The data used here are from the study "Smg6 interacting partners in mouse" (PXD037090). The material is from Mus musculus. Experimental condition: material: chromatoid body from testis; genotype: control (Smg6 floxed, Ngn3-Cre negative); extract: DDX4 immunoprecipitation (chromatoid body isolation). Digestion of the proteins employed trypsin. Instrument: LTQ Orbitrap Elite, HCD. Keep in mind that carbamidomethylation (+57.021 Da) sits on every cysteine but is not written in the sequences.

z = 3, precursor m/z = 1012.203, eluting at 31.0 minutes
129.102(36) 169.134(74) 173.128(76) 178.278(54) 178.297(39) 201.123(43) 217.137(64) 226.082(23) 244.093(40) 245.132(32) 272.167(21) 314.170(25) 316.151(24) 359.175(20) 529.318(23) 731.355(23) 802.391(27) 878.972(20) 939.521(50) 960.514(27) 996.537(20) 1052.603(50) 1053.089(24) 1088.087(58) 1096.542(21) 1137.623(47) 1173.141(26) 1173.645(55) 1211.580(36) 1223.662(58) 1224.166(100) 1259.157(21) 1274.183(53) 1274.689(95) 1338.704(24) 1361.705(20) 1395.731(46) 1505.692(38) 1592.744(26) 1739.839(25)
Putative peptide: LMNETTAVALAYGIYKQDLPALEEKPR
ID confidence: near certain
PTMs: none
Calculated monoisotopic mass: 3033.5845 Da
Bonds covered: 13 of 26
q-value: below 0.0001
Species: Mus musculus
Peak labels:
272.167: y2
529.318: y4
939.521: y8
1052.603: y9
878.972: y15 2+
960.514: y16 2+
1088.087: y19 2+
1137.623: y20 2+
1173.141: y21 2+
1223.662: y22 2+
1274.183: y23 2+
1338.704: y24 2+
1395.731: y25 2+
245.132: b2
359.175: b3
217.137: a2
314.170: ALE internal
1173.645: y21 2+ M+1
1224.166: y22 2+ M+1
1274.689: y23 2+ M+1